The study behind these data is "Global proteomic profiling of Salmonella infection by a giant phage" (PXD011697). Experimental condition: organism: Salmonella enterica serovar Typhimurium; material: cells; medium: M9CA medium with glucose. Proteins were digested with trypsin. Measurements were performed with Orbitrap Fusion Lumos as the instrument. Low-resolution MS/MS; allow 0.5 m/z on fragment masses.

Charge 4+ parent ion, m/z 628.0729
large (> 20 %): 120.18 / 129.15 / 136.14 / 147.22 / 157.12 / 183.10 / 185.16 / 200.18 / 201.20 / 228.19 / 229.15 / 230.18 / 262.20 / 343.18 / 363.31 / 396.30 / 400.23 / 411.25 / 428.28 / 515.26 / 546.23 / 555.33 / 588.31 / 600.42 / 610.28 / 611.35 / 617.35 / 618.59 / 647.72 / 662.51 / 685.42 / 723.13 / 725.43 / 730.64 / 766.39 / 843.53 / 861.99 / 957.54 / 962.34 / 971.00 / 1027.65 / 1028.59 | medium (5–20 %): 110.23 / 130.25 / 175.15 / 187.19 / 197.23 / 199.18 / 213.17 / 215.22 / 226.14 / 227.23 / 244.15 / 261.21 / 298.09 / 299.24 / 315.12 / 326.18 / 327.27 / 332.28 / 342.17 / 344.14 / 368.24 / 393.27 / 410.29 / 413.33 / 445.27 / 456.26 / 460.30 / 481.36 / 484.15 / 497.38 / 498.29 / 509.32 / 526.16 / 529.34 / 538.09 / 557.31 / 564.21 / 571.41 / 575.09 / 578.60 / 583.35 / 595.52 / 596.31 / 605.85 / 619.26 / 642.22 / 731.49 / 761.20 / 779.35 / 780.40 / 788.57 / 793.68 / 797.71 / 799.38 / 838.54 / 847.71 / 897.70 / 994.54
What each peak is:
147.22 y1 +K
262.20 y2 +D
460.30 y4 +VV
588.31 y5 +Q
725.43 y6 +H
838.54 y7 +I
605.85 y11 2+
662.51 y12 2+ +L
861.99 y15 2+ +FDH
971.00 y16 2+ +W(+31.99)
647.72 y16 3+
1027.65 y17 2+ +I
343.18 b3 +LDN
456.26 b4 +I
129.15 y1-H2O
326.18 b3-NH3
315.12 a3
788.57 y14 2+ or b20 3+
110.23 imm. H
120.18 imm. F
Leading candidate: LDNIIW(+31.99)FDHLSGEVIHQVVDK (prob. 0.90)
Mods: dioxidation on W6
Chemical formula: C114H173N29O35
Calculated monoisotopic mass: 2508.2649 Da
Precursor mass error: -1.0 ppm
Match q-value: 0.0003
Precursor neutral mass: 2508.262 Da
Order taken from the database: L1-N3, F7-H9, S11-V14